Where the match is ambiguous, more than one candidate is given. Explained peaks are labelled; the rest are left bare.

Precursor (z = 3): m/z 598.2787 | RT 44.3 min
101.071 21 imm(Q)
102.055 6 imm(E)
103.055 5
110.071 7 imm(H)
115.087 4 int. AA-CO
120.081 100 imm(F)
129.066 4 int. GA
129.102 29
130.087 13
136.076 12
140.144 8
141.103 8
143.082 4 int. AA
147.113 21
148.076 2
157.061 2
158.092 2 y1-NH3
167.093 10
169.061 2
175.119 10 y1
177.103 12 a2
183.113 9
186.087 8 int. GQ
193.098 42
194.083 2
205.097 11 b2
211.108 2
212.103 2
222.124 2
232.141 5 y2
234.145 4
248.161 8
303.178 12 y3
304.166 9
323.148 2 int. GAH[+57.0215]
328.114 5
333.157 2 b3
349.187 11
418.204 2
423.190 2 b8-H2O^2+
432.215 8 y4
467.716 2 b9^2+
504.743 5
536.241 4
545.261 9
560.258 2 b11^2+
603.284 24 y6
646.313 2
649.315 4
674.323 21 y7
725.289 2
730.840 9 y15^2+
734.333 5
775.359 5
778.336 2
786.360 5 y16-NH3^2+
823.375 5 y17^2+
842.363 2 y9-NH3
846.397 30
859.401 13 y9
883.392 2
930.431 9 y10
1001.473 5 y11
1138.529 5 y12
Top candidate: FGQGAH[+57.0215]HAAGQAGNEAGR, fair; or FGQGAHH[+57.0215]AAGQAGNEAGR, speculative

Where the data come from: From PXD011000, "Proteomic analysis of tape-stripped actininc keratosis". Organism of origin: Homo sapiens. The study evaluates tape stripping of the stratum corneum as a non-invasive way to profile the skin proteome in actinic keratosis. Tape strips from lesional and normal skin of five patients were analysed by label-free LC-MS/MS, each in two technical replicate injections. The sample: material: skin stratum corneum (tape strip); clinical group: normal skin. Proteins were cut into peptides with trypsin. Run on Q Exactive, fragmented with HCD.